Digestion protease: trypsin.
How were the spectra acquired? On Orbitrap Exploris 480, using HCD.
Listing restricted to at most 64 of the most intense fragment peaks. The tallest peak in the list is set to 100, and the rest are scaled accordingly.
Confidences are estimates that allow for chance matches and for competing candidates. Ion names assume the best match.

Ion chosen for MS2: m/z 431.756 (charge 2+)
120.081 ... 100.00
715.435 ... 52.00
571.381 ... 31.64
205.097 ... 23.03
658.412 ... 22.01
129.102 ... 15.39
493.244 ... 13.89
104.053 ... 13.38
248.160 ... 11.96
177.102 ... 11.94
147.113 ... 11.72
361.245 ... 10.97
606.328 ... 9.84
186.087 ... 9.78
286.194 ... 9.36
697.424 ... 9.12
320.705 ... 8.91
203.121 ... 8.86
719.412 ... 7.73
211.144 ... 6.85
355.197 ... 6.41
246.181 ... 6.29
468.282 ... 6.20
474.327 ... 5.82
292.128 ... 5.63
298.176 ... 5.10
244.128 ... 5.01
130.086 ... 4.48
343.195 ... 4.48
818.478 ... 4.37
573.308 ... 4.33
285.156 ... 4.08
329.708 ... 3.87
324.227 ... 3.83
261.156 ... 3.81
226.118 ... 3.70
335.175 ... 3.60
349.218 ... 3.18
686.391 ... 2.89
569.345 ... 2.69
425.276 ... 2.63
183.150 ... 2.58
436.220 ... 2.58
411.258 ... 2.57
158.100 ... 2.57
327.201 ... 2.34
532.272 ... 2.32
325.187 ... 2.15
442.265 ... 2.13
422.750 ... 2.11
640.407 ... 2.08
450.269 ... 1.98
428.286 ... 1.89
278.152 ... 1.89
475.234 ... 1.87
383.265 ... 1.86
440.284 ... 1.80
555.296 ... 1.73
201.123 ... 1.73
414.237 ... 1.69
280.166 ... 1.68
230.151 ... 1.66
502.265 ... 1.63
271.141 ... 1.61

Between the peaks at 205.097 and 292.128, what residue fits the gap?
A gap of 87.031 fits serine (S), residue mass 87.032.

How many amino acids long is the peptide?
Peptide length = 8 residues.

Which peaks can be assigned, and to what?
120.081: imm(F)
129.102: y1-H2O
130.086: y1-NH3
147.113: y1
177.102: a2
183.150: internal PL-CO
205.097: b2
211.144: internal PL
230.151: y2-H2O
248.160: y2
280.166: internal SPL-H2O
286.194: y5²⁺
292.128: b3
298.176: internal SPL
320.705: y6-H2O²⁺
324.227: internal PLI
329.708: y6²⁺
349.218: y7-H2O²⁺
355.197: internal GSPL
361.245: y3
411.258: internal SPLI
422.750: p-H2O²⁺
425.276: internal PLIT
474.327: y4
502.265: b5
571.381: y5
640.407: y6-H2O
658.412: y6
697.424: y7-H2O
715.435: y7

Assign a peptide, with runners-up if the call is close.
{"FGSPLITK": "99%"}